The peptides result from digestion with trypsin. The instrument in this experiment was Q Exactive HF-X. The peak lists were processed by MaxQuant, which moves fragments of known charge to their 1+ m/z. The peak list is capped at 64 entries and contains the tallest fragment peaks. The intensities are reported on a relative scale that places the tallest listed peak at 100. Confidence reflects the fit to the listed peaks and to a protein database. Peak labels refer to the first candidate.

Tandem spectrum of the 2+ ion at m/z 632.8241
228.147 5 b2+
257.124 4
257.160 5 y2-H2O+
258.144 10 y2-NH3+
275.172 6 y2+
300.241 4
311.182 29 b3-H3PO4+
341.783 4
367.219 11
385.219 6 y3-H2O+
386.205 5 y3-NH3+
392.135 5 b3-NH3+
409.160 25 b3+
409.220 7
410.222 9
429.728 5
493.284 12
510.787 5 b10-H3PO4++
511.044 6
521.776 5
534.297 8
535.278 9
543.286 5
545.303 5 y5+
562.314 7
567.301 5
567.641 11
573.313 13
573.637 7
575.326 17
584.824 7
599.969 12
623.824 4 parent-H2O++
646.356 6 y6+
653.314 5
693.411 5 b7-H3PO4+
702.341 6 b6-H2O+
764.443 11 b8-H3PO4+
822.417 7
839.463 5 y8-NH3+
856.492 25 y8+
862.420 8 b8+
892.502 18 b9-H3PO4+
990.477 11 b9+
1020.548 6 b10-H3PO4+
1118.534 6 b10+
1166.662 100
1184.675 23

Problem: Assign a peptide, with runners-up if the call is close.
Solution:
* ART(ph)PLTAAQQK (99%)